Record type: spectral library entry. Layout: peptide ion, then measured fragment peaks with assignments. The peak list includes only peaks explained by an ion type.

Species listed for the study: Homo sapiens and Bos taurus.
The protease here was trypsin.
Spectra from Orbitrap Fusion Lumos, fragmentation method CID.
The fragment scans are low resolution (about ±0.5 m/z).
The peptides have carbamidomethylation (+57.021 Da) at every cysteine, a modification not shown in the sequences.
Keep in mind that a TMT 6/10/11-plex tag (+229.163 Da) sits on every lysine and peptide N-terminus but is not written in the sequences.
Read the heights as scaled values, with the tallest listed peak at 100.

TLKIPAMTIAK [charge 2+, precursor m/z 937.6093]
```text
mz 376.2 intens 14 <y1>
mz 444.1 intens 7 <b2>
mz 447.3 intens 20 <y2>
mz 560.2 intens 6 <y3>
mz 661.4 intens 15 <y4>
mz 714.4 intens 8 <b9^2>
mz 716.4 intens 8 <y9^2>
mz 773.4 intens 13 <a3>
mz 792.3 intens 6 <y5>
mz 801.4 intens 70 <b3>
mz 802.4 intens 27 <b3 M+1>
mz 886.5 intens 17 <a4>
mz 914.5 intens 86 <b4>
mz 928.4 intens 12 <precursor-18^2>
mz 960.4 intens 100 <y7>
mz 961.4 intens 40 <y7 M+1>
mz 1073.4 intens 25 <y8>
mz 1082.7 intens 6 <b6>
mz 1213.6 intens 9 <b7>
mz 1427.7 intens 11 <b9>
mz 1428.6 intens 5 <b9 M+1>
mz 1430.7 intens 6 <y9>
mz 1498.7 intens 18 <b10>
mz 1499.7 intens 6 <b10 M+1>
```
Confidence in the match: 99%

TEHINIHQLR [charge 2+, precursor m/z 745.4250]
```text
mz 331.2 intens 17 <b1>
mz 416.2 intens 11 <y3>
mz 432.2 intens 13 <a2>
mz 460.2 intens 55 <b2>
mz 553.3 intens 41 <y4>
mz 569.3 intens 13 <a3>
mz 597.3 intens 42 <b3>
mz 601.8 intens 41 <b8^2>
mz 666.3 intens 22 <y5>
mz 682.3 intens 9 <a4>
mz 710.3 intens 38 <b4>
mz 711.3 intens 10 <b4 M+1>
mz 736.3 intens 33 <precursor-18^2>
mz 780.3 intens 61 <y6>
mz 781.3 intens 18 <y6 M+1>
mz 824.3 intens 33 <b5>
mz 825.3 intens 14 <b5 M+1>
mz 893.4 intens 40 <y7>
mz 894.4 intens 14 <y7 M+1>
mz 909.4 intens 12 <a6>
mz 937.4 intens 50 <b6>
mz 938.4 intens 15 <b6 M+1>
mz 1030.4 intens 100 <y8>
mz 1031.4 intens 37 <y8 M+1>
mz 1074.4 intens 22 <b7>
mz 1075.4 intens 9 <b7 M+1>
mz 1159.4 intens 28 <y9>
mz 1160.5 intens 12 <y9 M+1>
mz 1202.4 intens 13 <b8>
mz 1315.5 intens 23 <b9>
mz 1316.5 intens 11 <b9 M+1>
```
Confidence in the match: 99%

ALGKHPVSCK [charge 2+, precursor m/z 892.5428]
```text
mz 301.2 intens 8 <b1>
mz 376.2 intens 9 <y1>
mz 414.2 intens 8 <b2>
mz 536.2 intens 7 <y2>
mz 623.2 intens 28 <y3>
mz 624.2 intens 9 <y3 M+1>
mz 685.8 intens 6 <y8^2>
mz 722.3 intens 9 <y4>
mz 742.8 intens 26 <y9^2>
mz 800.4 intens 11 <a4>
mz 819.3 intens 100 <y5>
mz 820.3 intens 34 <y5 M+1>
mz 828.4 intens 46 <b4>
mz 829.4 intens 13 <b4 M+1>
mz 883.4 intens 5 <precursor-18^2>
mz 937.5 intens 22 <a5>
mz 956.4 intens 23 <y6>
mz 957.4 intens 14 <y6 M+1>
mz 965.4 intens 56 <b5>
mz 966.5 intens 28 <b5 M+1>
mz 1133.5 intens 5 <a7>
mz 1161.5 intens 17 <b7>
mz 1162.5 intens 9 <b7 M+1>
mz 1370.5 intens 11 <y8>
mz 1371.5 intens 9 <y8 M+1>
```
Confidence in the match: 99%

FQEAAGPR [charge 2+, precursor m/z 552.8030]
```text
mz 175.2 intens 33 <y1>
mz 454.3 intens 26 <y5-17>
mz 471.3 intens 17 <y5>
mz 488.3 intens 13 <b2-17>
mz 505.4 intens 43 <b2>
mz 543.8 intens 25 <precursor-18^2>
mz 600.3 intens 10 <y6>
mz 634.4 intens 16 <b3>
mz 688.3 intens 8 <b4-17>
mz 705.3 intens 15 <b4>
mz 728.3 intens 20 <y7>
mz 776.3 intens 13 <b5>
mz 930.4 intens 100 <b7>
mz 931.4 intens 58 <b7 M+1>
```
Confidence in the match: 98%